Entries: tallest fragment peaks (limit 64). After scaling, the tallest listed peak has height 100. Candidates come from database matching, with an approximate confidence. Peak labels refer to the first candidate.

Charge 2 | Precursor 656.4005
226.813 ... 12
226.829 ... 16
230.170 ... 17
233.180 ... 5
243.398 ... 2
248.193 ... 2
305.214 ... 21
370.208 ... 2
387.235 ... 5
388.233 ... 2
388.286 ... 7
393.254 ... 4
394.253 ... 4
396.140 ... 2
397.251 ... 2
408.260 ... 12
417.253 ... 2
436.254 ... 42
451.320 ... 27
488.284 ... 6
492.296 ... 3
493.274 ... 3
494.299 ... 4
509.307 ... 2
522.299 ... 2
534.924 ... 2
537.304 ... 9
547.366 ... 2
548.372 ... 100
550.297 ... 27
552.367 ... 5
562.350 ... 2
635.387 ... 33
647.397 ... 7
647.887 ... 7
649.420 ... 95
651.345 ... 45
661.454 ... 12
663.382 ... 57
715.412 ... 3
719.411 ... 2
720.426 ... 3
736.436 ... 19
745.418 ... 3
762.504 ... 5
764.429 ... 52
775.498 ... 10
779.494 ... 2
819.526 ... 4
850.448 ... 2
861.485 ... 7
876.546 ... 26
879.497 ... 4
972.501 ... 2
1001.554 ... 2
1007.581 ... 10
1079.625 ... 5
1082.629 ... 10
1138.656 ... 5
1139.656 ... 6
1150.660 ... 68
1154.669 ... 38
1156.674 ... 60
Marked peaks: 451.320 -> y1, 552.367 -> y2, 649.420 -> y3, 762.504 -> y4, 819.526 -> y5, 876.546 -> y6, 436.254 -> b1, 493.274 -> b2, 550.297 -> b3, 663.382 -> b4, 861.485 -> b6, 408.260 -> a1, 522.299 -> a3, 635.387 -> a4, 647.397 -> parent-H2O++, 647.887 -> parent-NH3++, 305.214 -> cleaved tag
Top candidate: [+304.2071]-MGGIPTK[+304.2071]
Reliability: firm, 99%
Modified residues: a TMTpro tag on the N-terminus and a TMTpro tag on K7
Calculated monoisotopic mass: 1310.7877 Da
Precursor error: -1.0 ppm
Bonds covered: 6 of 6
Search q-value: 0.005
Precursor neutral mass: 1310.786 Da
Peptide ends: one end was not made by the enzyme

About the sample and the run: The digest was prepared with trypsin. Spectra from Orbitrap Fusion Lumos.